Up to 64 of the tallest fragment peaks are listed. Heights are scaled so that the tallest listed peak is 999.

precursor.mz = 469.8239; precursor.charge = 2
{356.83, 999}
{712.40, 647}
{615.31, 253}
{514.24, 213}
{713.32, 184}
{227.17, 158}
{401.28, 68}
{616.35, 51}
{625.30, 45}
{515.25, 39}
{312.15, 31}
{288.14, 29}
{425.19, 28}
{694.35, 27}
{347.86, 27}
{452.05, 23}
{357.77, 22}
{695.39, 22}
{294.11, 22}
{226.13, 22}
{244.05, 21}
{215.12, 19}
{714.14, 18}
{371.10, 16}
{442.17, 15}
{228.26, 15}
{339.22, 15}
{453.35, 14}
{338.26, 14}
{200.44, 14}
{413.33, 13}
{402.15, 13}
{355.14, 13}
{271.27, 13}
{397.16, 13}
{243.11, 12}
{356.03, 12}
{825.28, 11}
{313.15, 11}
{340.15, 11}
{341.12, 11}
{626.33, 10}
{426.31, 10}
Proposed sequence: LLPTLLLR
How sure: secure
Next best: nothing close
PTMs: none; Molecular formula: C45H83N11O10; Precursor mass error: +0.9 ppm; Matched intensity: 85%; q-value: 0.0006; From protein: Putative adenine deaminase YerA (yerA, O34909); Position in protein: 24-31; Species: Bacillus subtilis; Stretches of unproven order: L7-R8
Assignments:
227.17	b2+
288.14	y2+
347.86	y6-H2O++
356.83	y6++
401.28	y3+
402.15	y3+ iso1
425.19	b4+
426.31	b4+ iso1
514.24	y4+
515.25	y4+ iso1
615.31	y5+
616.35	y5+ iso1
694.35	y6-H2O+
712.40	y6+
713.32	y6+ iso1

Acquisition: Derived from Bacillus subtilis subsp. subtilis NCIB 3610 = ATCC 6051 = DSM 10. The sample: strain: NCIB 3610; material: pellicle biofilm cells; time: 32 h. Enzyme: trypsin. Method used for fragmentation: HCD. Expect fragment mass errors of up to 0.5 m/z.